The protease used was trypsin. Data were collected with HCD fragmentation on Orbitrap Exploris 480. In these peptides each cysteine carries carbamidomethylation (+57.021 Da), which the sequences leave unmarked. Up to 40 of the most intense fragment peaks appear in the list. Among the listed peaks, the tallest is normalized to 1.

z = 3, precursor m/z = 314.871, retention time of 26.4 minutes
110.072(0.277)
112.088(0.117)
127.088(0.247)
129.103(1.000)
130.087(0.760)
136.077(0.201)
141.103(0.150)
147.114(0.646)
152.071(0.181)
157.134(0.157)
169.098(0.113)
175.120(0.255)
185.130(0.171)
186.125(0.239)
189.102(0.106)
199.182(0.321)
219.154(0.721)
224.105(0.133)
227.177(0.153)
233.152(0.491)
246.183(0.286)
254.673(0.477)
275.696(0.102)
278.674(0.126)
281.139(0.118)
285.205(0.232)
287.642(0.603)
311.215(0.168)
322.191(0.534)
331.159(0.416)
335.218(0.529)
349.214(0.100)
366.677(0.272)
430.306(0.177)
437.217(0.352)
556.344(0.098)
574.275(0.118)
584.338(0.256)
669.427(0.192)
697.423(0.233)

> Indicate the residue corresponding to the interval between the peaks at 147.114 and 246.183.
The gap comes to 99.069. The residue that fits is valine (V), residue mass 99.068.

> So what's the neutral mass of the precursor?
941.591 Da; that is (m/z − 1.00728) times 3.

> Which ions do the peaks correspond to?
147.114 -> y1+ | 246.183 -> y2+ | 430.306 -> y4+ | 285.205 -> b2+ | 584.338 -> b5+ | 697.423 -> b6+ | 349.214 -> b6++ | 129.103 -> y1-H2O+ | 130.087 -> y1-NH3+ | 556.344 -> a5+ | 669.427 -> a6+ | 112.088 -> Imm-R-NH3

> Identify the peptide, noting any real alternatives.
RKPMALVK - 0.99

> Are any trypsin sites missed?
1: after R1.

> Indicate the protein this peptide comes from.
40S ribosomal protein S15 (S15, Q66SV9), residues 53 to 60.

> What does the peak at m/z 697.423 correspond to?
The ion observed at m/z 697.423 is b6+. It represents the first 6 residues (RKPMAL), charge 1+.

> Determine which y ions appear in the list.
y1, y2 and y4.